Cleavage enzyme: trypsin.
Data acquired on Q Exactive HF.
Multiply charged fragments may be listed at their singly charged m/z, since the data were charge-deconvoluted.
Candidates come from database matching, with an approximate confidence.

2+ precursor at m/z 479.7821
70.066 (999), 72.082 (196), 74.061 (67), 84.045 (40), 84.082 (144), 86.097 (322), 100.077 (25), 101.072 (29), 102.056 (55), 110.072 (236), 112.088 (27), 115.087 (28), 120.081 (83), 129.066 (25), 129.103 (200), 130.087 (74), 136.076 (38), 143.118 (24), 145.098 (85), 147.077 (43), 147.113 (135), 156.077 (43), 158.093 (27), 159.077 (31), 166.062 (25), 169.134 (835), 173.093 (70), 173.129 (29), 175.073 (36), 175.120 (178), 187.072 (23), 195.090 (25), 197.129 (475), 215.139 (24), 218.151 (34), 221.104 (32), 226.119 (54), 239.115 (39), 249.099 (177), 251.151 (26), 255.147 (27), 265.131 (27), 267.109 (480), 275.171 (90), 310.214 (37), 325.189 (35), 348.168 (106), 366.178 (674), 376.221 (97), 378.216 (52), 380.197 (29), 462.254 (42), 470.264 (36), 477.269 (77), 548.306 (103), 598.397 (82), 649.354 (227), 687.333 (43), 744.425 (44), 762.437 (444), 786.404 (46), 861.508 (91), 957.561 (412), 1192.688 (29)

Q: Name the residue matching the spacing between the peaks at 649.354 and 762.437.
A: The observed gap, 113.083, agrees with the residue mass of leucine or isoleucine (L/I), 113.084.

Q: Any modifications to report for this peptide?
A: No, there is none to report.

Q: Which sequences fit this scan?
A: PVLTATTGAK (0.99)

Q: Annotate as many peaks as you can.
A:
147.113  y1
218.151  y2
275.171  y3
376.221  y4
477.269  y5
548.306  y6
649.354  y7
762.437  y8
861.508  y9
197.129  b2
310.214  b3
129.103  y1-H2O
130.087  y1-NH3
744.425  y8-H2O
169.134  a2
101.072  internal-GA-CO
129.066  internal-GA
145.098  internal-TA-CO
159.077  internal-TG
173.093  internal-TA
215.139  internal-LT
70.066  imm. P
72.082  imm. V
74.061  imm. T
84.082  imm. K-NH3
86.097  imm. L/I

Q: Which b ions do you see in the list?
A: b2 and b3.